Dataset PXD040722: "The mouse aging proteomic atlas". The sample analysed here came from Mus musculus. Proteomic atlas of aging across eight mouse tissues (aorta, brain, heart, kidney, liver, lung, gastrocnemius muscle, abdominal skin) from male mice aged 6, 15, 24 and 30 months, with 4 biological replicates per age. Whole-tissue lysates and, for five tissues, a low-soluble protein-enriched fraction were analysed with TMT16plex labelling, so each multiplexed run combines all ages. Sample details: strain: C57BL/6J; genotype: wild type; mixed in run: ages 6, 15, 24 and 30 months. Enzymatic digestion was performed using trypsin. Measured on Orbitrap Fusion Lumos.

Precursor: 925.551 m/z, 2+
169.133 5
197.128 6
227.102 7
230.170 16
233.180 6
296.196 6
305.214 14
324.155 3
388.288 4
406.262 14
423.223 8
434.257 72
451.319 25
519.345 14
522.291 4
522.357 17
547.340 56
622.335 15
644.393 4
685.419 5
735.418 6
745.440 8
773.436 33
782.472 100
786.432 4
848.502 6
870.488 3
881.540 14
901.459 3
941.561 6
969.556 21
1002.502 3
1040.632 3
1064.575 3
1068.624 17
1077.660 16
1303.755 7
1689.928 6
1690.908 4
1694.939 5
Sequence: (+304.21)-ELPEPVVPYAK(+304.21), 99%
Mods: a TMTpro tag on the N-terminus and a TMTpro tag on K11; Chemical formula: C75[13C]14H142N14[15N]4O23; Theoretical neutral mass: 1849.0846 Da; Backbone bonds with an ion: 10 of 10; Taxon: Mus musculus
Labelled peaks: 169.133 -> internal-PV-CO, 197.128 -> internal-PV, 227.102 -> internal-PE, 296.196 -> internal-PVV, 305.214 -> cleaved tag, 324.155 -> internal-PEP, 406.262 -> a1, 423.223 -> internal-PEPV, 434.257 -> b1, 451.319 -> y1, 519.345 -> a2, 522.291 -> internal-PEPVV, 522.357 -> y2, 547.340 -> b2, 644.393 -> b3, 685.419 -> y3, 745.440 -> a4, 773.436 -> b4, 782.472 -> y4, 870.488 -> b5, 881.540 -> y5, 941.561 -> a6, 969.556 -> b6, 1040.632 -> a7, 1068.624 -> b7, 1077.660 -> y7, 1303.755 -> y9